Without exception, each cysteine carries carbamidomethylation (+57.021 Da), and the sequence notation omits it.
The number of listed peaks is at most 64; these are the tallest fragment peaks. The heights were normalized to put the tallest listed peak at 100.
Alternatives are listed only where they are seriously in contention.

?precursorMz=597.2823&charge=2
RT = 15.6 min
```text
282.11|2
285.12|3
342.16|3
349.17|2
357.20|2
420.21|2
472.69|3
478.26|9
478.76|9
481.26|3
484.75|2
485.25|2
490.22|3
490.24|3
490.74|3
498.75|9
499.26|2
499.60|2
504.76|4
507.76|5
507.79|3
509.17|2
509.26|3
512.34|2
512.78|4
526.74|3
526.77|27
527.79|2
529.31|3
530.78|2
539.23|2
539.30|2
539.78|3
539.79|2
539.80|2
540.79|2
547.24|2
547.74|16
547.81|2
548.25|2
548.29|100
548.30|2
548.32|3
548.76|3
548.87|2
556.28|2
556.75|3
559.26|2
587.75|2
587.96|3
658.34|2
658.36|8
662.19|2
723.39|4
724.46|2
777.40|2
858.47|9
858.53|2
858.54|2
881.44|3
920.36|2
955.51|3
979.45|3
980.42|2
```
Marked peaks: 529.31 -> y4 | 658.36 -> y5 | 858.47 -> y7 | 955.51 -> y8 | 478.26 -> y8++ | 512.78 -> y9-H3PO4++ | 723.39 -> b7-H3PO4 | 548.29 -> precursor-H3PO4++ | 478.76 -> y8++ iso1
Interpretation: AS(+79.97)PSLERPEK
How sure: 0.99
Mods: phosphorylation on S2 | Molecular formula: C47H81N14O20P | Backbone bonds with an ion: 4 of 9 | Protein: KRR1 small subunit processome component homolog (KRR1, Q13601)

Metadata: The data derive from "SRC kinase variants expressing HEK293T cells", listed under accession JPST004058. Species of origin: Homo sapiens. Digestion: trypsin.